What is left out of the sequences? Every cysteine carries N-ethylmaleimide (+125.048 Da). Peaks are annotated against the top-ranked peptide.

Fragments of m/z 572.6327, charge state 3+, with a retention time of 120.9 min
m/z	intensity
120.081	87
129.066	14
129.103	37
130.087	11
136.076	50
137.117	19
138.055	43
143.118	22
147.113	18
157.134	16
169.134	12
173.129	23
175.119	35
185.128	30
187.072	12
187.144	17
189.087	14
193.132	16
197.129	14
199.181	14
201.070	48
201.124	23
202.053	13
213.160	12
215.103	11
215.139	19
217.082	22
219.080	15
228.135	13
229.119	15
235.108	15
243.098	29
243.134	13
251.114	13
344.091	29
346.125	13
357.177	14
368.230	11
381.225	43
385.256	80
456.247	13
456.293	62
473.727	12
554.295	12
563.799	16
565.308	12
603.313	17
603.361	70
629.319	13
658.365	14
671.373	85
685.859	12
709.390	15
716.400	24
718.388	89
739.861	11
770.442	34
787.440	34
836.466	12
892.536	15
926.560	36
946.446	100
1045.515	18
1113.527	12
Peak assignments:
- 175.119: y1
- 385.256: y3
- 193.132: y3²⁺
- 456.293: y4
- 603.361: y5
- 718.388: y6
- 946.446: y7
- 473.727: y7²⁺
- 1045.515: y8
- 671.373: b7
- 770.442: b8
- 1113.527: b10
- 368.230: y3-NH3
- 554.295: b6-H2O
- 129.066: internal GA
- 201.124: internal DI-CO
- 228.135: internal GAV
- 229.119: internal DI
- 344.091: internal CD
- 357.177: internal DIGA
- 120.081: imm. F
Matches: {"SKDIGAVVCDFAPLR": 0.98}
PTMs: only the fixed ones
Calculated mass: 1714.8712 Da
Share of listed intensity explained: 49%
Backbone bonds with an ion: 7 of 14
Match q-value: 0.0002

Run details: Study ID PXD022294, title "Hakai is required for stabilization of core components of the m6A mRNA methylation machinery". This sample is of Drosophila melanogaster origin. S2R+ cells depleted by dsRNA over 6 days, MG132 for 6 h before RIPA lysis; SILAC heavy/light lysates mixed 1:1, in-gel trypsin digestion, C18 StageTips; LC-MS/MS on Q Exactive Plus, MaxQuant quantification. Conditions of this sample: strain: S2R+; material: cells; silac mix: Hakai knockdown (heavy) vs lacZ control knockdown (light), forward. Proteolysis was carried out with trypsin. The instrument was Q Exactive Plus, and the fragmentation method was HCD.